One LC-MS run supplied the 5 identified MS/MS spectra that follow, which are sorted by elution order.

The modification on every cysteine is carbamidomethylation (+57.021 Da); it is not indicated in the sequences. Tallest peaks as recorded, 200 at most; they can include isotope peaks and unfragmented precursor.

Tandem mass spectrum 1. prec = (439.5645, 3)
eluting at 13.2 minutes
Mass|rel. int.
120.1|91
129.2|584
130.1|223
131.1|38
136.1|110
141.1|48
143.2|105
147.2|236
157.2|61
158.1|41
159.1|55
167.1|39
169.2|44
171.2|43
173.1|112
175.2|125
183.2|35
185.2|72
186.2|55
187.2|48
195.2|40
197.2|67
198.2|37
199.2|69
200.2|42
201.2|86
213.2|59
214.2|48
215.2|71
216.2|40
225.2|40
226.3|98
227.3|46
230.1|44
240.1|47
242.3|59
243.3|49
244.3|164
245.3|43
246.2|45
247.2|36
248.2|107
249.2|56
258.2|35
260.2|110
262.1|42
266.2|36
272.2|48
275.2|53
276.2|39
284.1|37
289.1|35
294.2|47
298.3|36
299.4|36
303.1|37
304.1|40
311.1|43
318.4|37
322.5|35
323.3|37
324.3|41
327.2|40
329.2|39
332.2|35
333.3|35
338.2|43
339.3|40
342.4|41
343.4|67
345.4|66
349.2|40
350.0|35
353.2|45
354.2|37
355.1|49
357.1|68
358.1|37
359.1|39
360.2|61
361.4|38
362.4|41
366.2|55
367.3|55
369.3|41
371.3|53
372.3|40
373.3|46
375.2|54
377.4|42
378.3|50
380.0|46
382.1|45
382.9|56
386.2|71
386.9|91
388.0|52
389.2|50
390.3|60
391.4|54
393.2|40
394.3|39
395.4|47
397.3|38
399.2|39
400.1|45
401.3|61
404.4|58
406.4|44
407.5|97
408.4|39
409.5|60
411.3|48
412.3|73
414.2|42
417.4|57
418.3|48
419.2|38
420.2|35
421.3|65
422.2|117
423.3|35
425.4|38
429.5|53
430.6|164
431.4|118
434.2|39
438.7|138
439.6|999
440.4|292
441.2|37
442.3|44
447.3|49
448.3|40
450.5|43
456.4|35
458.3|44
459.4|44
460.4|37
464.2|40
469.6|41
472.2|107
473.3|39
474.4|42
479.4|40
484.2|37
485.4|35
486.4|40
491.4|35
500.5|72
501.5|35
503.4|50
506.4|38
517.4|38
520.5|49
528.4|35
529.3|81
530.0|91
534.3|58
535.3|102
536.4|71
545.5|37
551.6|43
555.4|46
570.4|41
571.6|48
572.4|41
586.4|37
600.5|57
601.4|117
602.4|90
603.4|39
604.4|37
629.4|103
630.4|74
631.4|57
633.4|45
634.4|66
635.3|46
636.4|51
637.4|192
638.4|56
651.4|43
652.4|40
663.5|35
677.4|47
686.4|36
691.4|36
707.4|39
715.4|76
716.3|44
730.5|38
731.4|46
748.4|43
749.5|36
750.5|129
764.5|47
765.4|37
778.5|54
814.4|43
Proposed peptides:
1) DRAEENVKDLK | fairly high, 95%
Peaks accounted for:
y1-H2O 129.2
y1 147.2
y10++ or b5 601.4
y2 260.2
b4 472.2
b9++ 529.3
b6 715.4
y3 375.2
y4 503.4
b2 272.2
b7 814.4
b4 iso1 473.3

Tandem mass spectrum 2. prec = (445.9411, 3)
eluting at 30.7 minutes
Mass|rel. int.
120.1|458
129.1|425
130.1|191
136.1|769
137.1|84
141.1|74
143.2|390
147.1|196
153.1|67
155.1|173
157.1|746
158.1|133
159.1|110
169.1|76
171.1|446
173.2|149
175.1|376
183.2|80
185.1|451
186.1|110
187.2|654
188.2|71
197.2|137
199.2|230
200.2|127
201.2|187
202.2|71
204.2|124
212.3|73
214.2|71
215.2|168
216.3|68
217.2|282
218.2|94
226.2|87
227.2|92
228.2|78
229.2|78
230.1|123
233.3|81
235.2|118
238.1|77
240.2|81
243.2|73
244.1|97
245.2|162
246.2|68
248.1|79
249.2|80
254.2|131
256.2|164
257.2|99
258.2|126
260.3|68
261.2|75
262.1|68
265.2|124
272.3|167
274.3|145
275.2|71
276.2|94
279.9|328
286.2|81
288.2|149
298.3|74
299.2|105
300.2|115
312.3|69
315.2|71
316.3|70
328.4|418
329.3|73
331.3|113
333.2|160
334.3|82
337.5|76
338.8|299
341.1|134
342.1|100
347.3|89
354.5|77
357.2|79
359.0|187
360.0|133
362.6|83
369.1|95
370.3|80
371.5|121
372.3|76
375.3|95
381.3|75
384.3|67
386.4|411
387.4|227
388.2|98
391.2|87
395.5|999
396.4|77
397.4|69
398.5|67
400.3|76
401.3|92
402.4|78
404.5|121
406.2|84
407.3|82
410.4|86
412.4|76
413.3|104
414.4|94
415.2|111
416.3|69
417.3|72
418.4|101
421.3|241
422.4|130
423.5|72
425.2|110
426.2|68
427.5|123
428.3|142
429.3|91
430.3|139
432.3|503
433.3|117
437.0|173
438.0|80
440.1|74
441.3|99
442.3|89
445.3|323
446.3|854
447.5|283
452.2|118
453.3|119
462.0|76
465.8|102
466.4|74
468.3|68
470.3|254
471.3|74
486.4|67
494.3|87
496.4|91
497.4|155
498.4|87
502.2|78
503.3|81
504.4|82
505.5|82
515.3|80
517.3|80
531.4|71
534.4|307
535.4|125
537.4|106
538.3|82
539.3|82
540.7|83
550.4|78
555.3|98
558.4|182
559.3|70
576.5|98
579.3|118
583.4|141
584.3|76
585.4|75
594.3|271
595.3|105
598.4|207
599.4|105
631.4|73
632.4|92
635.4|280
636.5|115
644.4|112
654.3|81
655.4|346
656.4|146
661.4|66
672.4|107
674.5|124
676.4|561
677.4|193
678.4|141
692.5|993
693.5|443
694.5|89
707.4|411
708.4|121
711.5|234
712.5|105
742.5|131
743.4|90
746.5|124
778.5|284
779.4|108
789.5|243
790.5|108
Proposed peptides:
1) AIAAANILTPKPR | fairly high, 90%
Peaks accounted for:
a2 or y1-H2O 157.1
b2 185.1
y1 175.1
y6 711.5
y5 598.4
y2 272.3
b3 256.2
y4 497.4
y5 iso1 599.4
y6 iso1 712.5
y11++ 576.5
y9++ 505.5
y3 400.3

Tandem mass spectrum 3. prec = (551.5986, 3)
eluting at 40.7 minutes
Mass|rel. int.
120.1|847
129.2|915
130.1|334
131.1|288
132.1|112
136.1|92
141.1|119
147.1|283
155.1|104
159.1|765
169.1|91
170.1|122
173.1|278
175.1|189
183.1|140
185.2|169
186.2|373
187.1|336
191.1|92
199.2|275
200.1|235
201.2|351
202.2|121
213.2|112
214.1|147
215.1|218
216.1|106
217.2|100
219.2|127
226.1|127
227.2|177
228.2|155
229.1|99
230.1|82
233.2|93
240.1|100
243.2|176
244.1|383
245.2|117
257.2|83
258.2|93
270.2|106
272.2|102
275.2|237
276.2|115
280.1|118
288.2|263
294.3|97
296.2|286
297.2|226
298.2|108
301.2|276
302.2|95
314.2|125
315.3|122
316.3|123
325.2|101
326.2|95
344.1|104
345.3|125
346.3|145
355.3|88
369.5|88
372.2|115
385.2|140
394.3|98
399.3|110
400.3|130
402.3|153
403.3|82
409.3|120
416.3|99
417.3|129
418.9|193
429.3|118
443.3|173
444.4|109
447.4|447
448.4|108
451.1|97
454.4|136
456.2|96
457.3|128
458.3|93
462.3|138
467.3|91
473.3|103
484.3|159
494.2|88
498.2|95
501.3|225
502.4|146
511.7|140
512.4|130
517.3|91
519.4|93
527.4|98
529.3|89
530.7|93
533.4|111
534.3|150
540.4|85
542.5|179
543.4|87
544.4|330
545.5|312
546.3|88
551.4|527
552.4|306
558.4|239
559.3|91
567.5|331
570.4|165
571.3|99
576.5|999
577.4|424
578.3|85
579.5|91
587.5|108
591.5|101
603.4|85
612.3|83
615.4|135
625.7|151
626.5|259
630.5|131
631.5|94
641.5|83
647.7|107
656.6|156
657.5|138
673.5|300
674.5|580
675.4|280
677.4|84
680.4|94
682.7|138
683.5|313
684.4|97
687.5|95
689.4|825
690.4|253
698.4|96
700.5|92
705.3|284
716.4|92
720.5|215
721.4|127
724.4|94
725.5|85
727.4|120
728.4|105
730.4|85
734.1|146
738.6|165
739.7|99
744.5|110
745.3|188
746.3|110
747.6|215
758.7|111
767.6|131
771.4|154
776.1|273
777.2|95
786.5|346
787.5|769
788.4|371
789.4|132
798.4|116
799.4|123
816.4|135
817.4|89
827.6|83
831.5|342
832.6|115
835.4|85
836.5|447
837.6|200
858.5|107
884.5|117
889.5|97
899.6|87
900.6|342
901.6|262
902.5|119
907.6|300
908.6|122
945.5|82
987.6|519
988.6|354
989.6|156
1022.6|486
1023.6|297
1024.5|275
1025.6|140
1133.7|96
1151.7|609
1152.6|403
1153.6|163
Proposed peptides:
1) WTNVKGDQFDWTR | fairly high, 90%
Peaks accounted for:
Imm-F 120.1
b11++ 689.4
Imm-W 159.1
y11++ 683.5
y10++ 626.5
b4 501.3
y1 175.1
b3 402.3
y3 462.3
y5 724.4

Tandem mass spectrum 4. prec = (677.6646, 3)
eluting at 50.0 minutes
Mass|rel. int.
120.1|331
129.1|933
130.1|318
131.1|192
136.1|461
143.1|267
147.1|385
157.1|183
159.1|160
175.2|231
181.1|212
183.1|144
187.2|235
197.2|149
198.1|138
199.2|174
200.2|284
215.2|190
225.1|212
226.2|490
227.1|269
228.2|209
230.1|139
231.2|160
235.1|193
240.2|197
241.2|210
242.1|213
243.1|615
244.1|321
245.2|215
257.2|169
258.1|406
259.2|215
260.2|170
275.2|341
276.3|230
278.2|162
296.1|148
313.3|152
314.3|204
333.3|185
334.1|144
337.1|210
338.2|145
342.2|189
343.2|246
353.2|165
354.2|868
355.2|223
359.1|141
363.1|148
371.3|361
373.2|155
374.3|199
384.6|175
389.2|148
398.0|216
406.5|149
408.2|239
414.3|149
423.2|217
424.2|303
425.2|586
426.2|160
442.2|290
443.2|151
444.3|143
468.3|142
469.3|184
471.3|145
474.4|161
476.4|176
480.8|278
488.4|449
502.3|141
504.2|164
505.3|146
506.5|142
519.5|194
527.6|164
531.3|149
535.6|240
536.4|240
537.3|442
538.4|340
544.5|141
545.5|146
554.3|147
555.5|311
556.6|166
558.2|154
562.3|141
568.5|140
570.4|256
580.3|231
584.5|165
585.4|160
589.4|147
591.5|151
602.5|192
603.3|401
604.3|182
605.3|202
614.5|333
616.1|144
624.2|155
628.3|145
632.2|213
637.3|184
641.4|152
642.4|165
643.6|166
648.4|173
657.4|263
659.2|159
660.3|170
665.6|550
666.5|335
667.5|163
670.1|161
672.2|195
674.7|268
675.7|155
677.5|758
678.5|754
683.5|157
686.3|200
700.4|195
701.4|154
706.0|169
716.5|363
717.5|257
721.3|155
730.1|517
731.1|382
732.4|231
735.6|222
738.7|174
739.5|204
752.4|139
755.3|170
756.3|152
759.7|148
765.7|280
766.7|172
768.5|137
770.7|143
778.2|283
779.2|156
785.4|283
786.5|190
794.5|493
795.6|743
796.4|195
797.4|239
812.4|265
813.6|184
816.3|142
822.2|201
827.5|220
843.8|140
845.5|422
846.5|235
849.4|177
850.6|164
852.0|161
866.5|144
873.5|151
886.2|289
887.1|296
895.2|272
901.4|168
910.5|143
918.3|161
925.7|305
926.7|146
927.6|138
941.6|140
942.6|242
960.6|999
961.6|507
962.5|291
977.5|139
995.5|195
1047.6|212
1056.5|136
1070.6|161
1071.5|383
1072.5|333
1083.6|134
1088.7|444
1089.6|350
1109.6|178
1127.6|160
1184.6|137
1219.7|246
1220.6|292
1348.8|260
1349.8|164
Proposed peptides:
1) QNQALQEMQDELDNVKK | high, 99%
Peaks accounted for:
y8 960.6
y1-H2O 129.1
b3-NH3 354.2
y13++ 795.6
b2 243.1
b4-NH3 425.2
y8 iso1 961.6
b7-H2O 794.5
b2-NH3 226.2
y4 488.4
y9 1088.7
b5-H2O 537.3
y7 845.5
y5 603.3
y1 147.1
b9 1071.5
y6 716.5
b3 371.3
y9 iso1 1089.6
y2 275.2
b5 555.5
b4-H2O 424.2
b4 442.2
y8++ 480.8
y15++ 895.2
b7 812.4
y11 1348.8
y10 1219.7
y7 iso1 846.5
b3-NH3 iso1 355.2
y7-H2O 827.5
b2-H2O 225.1
y3 374.3
a2 215.2
y5 iso1 604.3
y11 iso1 1349.8
b4-NH3 iso1 426.2

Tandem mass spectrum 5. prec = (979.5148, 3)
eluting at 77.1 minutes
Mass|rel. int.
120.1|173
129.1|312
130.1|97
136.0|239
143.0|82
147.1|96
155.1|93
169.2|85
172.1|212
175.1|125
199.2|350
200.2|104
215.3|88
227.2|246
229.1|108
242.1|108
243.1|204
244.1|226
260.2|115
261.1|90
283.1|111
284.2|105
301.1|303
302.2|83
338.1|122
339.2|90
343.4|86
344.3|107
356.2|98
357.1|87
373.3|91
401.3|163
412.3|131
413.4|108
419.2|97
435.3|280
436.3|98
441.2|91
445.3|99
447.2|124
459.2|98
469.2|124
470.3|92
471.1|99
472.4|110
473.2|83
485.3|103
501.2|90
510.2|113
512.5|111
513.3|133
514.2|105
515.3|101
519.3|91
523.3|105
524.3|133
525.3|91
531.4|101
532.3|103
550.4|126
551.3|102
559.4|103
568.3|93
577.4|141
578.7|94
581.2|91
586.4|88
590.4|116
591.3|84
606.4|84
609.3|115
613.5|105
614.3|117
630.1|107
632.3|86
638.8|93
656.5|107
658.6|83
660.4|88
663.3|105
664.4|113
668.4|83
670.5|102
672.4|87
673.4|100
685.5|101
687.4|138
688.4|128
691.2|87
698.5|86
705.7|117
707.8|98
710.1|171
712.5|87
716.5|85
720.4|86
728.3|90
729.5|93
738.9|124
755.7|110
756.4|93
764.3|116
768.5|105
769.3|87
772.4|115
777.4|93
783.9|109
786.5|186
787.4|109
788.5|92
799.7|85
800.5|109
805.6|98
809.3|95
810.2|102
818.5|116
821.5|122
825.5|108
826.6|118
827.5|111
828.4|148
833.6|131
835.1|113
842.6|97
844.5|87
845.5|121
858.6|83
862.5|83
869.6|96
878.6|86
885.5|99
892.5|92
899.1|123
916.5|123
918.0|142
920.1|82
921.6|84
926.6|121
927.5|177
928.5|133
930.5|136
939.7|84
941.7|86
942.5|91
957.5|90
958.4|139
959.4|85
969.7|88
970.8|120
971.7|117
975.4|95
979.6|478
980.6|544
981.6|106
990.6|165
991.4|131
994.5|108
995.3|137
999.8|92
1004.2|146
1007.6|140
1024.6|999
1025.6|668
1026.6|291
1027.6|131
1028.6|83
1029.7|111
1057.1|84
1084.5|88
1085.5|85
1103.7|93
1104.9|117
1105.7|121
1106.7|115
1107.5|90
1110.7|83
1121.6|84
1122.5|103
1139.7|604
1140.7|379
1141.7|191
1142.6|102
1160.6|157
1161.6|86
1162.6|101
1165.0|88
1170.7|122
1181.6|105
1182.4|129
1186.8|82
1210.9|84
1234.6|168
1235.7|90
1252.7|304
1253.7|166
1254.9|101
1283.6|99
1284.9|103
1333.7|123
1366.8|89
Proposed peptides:
1) ILEEETGIKFPANELIDPTYIDFIR | high, 99%
Peaks accounted for:
y8 1024.6
y8 iso1 1025.6
y9 1139.7
y9 iso1 1140.7
a2 199.2
y10 1252.7
y3 435.3
b2 227.2
Imm-Y 136.0
b14++ 786.5
y7 927.5
Imm-F 120.1
y10 iso1 1253.7
b10 1160.6
y7 iso1 928.5
y4 550.4
y1 175.1
y6 826.6
b5 614.3
b7 772.4
b4 485.3
b8 885.5
b3 356.2
y3 iso1 436.3
b10 iso1 1161.6

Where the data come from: Biological source: Exaiptasia diaphana. Host fraction separated from symbionts by centrifugation, freeze-dried; proteins from metabolite-extraction pellet by filter-aided prep (SDC, reduction, alkylation, trypsin), C18 desalting; nanoLC C18 gradient, Orbitrap Fusion Lumos DDA top-20 HCD, ion-trap MS2. The sample: material: host tissue fraction (symbionts removed). Proteins were subjected to digestion with trypsin. Data were collected with HCD fragmentation on Orbitrap Fusion Lumos. Fragment tolerance: 0.5 m/z.